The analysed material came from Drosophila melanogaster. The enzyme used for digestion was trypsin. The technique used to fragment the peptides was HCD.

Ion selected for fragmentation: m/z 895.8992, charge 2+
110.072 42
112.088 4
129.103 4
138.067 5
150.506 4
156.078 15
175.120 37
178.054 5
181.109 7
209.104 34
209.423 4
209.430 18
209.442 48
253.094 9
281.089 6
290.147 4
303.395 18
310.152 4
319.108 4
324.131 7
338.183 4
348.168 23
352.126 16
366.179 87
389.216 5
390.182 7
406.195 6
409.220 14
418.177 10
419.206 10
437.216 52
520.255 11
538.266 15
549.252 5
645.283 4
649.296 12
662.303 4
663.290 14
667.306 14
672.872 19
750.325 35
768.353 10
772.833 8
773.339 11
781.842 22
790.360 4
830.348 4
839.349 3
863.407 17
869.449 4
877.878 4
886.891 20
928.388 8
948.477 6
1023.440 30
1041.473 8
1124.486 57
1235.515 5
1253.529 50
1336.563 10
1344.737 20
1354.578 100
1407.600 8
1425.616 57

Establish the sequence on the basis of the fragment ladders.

The precursor is at m/z 895.8992, its charge is 2+, and its neutral mass is 1789.784 Da.

The y series goes from the C-terminus, and its starting value is water plus a proton (19.018):
y1 175.120: +156.102 = R
y2 290.147: +115.027 = D
y3 389.216: +99.069 = V
y4 549.252: +160.036 = C(+57.02)
y5 663.290: +114.038 = N
y6 750.325: +87.035 = S
y7 863.407: +113.082 = L/I
y8 1023.440: +160.033 = C(+57.02)
y9 1124.486: +101.046 = T
y10 1253.529: +129.043 = E
y11 1354.578: +101.049 = T
y12 1425.616: +71.038 = A
Spacing between the final y ion and MH+: 365.18 = residues not identified by this step

b ladder, read from the N-terminal end, beginning with a proton (1.007):
b(n) 366.179: +365.172 = residues not identified by this step
b(n) 437.216: +71.037 = A
b(n) 538.266: +101.050 = T
b(n) 667.306: +129.040 = E
b(n) 768.353: +101.047 = T
b(n) 928.388: +160.035 = C(+57.02)
b(n) 1041.473: +113.085 = L/I

Reading, N- to C-terminus: {365.172}ATETC(+57.02)LSNC(+57.02)VDR (unresolved stretches are given as masses). Mass does not tell L from I, so L stands for either.

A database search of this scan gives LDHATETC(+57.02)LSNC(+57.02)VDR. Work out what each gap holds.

365.172: LDH, 365.170 by calculation
Whole peptide: calculated 1789.772 Da, measured 1789.784.

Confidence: 99%
Explained peaks: 175.12 = y(1) | 290.15 = y(2) | 389.22 = y(3) | 549.25 = y(4) | 663.29 = y(5) | 750.33 = y(6) | 863.41 = y(7) | 1023.44 = y(8) | 1124.49 = y(9) | 1253.53 = y(10) | 1354.58 = y(11) | 1425.62 = y(12) | 781.84 = y(13) 2+ | 839.35 = y(14) 2+ | 366.18 = b(3) | 437.22 = b(4) | 538.27 = b(5) | 667.31 = b(6) | 768.35 = b(7) | 928.39 = b(8) | 1041.47 = b(9) | 645.28 = y(5)-H2O | 1235.52 = y(10)-H2O | 1336.56 = y(11)-H2O | 1407.60 = y(12)-H2O | 772.83 = y(13)-H2O 2+ | 830.35 = y(14)-H2O 2+ | 348.17 = b(3)-H2O | 419.21 = b(4)-H2O | 520.26 = b(5)-H2O | 649.30 = b(6)-H2O | 338.18 = a(3) | 409.22 = a(4) | 886.89 = parent-H2O 2+ | 181.11 = HA-CO internal | 209.10 = HA internal | 253.09 = DH internal | 310.15 = HAT internal | 324.13 = DHA internal | 110.07 = immonium H | 112.09 = immonium R-NH3 | 773.34 = y(13)-H2O 2+ 13C